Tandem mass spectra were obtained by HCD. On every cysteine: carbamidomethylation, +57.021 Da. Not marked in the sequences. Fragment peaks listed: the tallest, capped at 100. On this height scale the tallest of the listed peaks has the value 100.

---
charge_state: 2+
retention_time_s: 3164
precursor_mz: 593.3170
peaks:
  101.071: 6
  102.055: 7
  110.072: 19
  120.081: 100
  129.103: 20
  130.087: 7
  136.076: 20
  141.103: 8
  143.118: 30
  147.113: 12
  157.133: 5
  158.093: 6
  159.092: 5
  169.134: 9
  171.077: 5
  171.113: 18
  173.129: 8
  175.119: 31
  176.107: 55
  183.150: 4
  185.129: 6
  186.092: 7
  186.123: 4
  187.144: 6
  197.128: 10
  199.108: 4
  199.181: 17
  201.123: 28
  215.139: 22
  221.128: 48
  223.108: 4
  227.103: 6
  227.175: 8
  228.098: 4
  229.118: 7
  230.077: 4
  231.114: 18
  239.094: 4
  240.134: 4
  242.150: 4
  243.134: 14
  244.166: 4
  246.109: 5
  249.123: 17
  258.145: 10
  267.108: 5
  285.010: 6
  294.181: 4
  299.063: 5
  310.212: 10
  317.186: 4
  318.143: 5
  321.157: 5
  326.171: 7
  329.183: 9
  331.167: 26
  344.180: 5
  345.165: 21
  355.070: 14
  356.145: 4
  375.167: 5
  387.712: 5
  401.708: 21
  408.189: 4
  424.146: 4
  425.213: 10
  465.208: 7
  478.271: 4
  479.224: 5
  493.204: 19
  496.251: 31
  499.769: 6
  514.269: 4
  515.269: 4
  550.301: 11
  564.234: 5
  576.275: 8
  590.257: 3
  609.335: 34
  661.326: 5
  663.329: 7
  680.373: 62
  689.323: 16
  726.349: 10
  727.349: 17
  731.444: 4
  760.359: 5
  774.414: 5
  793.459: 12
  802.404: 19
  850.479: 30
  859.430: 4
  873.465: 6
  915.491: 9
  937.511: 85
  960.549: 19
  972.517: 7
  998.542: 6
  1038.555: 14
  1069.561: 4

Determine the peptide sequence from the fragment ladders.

Neutral precursor mass: 1184.619 Da, from m/z 593.3170 at charge 2+.

y ions, from the C-terminus, starting at water plus a proton (19.018):
y1 175.119: +156.101 = R
y3 425.213: +250.094 = maybe S + Y; order not shown
y4 496.251: +71.038 = A
y5 609.335: +113.084 = L/I
y6 680.373: +71.038 = A
y7 793.459: +113.086 = L/I
y8 850.479: +57.020 = G
y9 937.511: +87.032 = S
y10 1038.555: +101.044 = T
From: last y ion; to: whole peptide (MH+); difference: 147.07 = F

Sequence with mass gaps: FTSGLALA{250.094}R. Mass does not tell L from I, so L stands for either.

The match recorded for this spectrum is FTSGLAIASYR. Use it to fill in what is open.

Gap 250.094 -> SY (250.095)
The whole peptide comes to 1184.619 Da, against 1184.619 measured.

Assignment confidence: very strong
Annotation: y1 = 175.119 | y3 = 425.213 | y4 = 496.251 | y5 = 609.335 | y6 = 680.373 | y7 = 793.459 | y8 = 850.479 | y9 = 937.511 | y10 = 1038.555 | b2 = 249.123 | y1-NH3 = 158.093 | y2-NH3 = 321.157 | y3-NH3 = 408.189 | y4-NH3 = 479.224 | b2-H2O = 231.114 | b3-H2O = 318.143 | b4-H2O = 375.167 | a2 = 221.128 | int(GL-CO) = 143.118 | int(LA-CO) = 157.133 | int(GL) = 171.113 | int(LA) = 185.129 | int(TSG-H2O) = 228.098 | int(SGL-H2O) = 240.134 | int(GLA) = 242.150 | int(TSG) = 246.109 | int(SGL) = 258.145 | int(SGLA) = 329.183 | imm F = 120.081 | imm Y = 136.076